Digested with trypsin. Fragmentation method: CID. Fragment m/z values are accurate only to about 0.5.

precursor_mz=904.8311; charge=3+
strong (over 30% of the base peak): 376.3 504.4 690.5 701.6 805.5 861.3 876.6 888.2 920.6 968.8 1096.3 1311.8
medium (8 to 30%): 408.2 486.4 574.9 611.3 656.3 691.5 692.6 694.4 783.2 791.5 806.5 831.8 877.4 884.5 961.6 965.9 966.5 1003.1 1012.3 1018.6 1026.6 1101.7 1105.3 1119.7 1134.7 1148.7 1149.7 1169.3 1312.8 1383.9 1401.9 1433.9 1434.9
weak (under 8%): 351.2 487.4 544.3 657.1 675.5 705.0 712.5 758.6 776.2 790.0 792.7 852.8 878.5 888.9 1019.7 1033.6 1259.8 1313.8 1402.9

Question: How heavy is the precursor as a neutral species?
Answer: 2711.471 Da, where the mass equals 3 times (m/z − 1.00728).

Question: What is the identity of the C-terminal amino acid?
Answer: The residue is lysine (K).

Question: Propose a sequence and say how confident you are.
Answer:
- [TMT6plex]-VQSFGGVPFYPGITLETWQK[TMT6plex] - 0.99

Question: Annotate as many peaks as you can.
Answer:
y1: 376.3
y2-H2O: 486.4
y2: 504.4
b3: 544.3
b9++: 574.9
y3: 690.5
y10-H2O++: 692.6
y10++: 701.6
b11++: 705.0
y11++: 783.2
b13++: 790.0
y4: 791.5
y4 isotope: 792.7
b6: 805.5
b6 isotope: 806.5
b14-H2O++: 831.8
a7: 876.6
b15-H2O++: 888.2
y5: 920.6
b16++: 961.6
b17++: 1012.3
y6: 1033.6
b18-H2O++: 1096.3
b18++: 1105.3
y18-H2O++: 1119.7
y7: 1134.7
b9: 1148.7
b9 isotope: 1149.7
b19++: 1169.3
b10: 1311.8
b10 isotope: 1312.8
y10-H2O: 1383.9
y10: 1401.9
y10 isotope: 1402.9